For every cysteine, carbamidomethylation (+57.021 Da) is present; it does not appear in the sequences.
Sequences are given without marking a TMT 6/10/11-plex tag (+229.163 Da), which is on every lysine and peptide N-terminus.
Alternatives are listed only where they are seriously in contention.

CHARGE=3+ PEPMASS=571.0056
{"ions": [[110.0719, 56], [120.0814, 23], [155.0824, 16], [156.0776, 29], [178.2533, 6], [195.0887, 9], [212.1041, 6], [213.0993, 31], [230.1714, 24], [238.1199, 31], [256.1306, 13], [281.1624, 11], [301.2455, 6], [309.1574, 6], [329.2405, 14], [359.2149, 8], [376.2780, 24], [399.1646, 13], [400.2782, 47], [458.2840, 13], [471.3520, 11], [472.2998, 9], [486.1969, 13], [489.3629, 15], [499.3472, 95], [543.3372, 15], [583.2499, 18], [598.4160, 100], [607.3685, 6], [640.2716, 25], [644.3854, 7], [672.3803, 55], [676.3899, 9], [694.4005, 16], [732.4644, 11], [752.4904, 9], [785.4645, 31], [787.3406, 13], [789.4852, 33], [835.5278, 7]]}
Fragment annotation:
- immonium H, 110.0719
- cleaved tag, 230.1714
- b1+, 359.2149
- y1+, 376.2780
- y2-H2O+, 471.3520
- b2+, 472.2998
- y2+, 489.3629
- b3+, 543.3372
- a4+, 644.3854
- b4+, 672.3803
- y4+, 732.4644
- b5+, 785.4645
- y5+, 789.4852
Proposed peptide: ELAELHGGWIK
Confidence: high, 99%
Modifications: only the fixed ones
Formula: C74[13C]8H129N17[15N]2O20
Precursor error: +4.6 ppm
Intensity explained: 34%
Backbone bonds with an ion: 9 of 10
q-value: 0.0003
Species: Desulfitobacterium hafniense
Precursor neutral mass: 1709.995 Da
Order taken from the database: G8-W9

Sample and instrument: The material is from Desulfitobacterium hafniense DCB-2. Sample conditions: strain: DCB-2; material: cells; extract: OFF-Gel peptide fraction; fraction: 05. Proteins were cut into peptides with trypsin. Acquired on Orbitrap Fusion Lumos with HCD.